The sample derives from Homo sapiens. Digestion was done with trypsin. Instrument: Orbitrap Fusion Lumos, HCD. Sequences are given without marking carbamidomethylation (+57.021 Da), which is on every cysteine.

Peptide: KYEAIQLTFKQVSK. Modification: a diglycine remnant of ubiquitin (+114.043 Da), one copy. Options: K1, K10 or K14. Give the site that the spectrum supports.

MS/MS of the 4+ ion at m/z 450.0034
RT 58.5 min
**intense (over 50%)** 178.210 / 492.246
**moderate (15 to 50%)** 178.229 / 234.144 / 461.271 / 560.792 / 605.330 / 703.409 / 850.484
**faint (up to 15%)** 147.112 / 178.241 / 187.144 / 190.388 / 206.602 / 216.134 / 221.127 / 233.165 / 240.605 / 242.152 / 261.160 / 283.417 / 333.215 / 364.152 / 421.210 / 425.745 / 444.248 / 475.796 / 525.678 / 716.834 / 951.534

The modified residue is K10: KYEAIQLTFK(+114.04)QVSK. On the basis of y1 at 147.112, y2 at 234.144 and y4 at 461.271, the site that fits is K10, not K14. Placement on K10 fits b4 at 492.246, b5 at 605.330 and y5 at 703.409; placement on K1 does not.

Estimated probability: 99%
Fragment annotation: 147.112 y1 | 234.144 y2 | 333.215 y3 | 461.271 y4 | 703.409 y5 | 850.484 y6 | 425.745 y6^2 | 951.534 y7 | 421.210 b3 | 492.246 b4 | 605.330 b5 | 216.134 y2-H2O | 444.248 y4-NH3 | 242.152 IQ internal | 364.152 YEA internal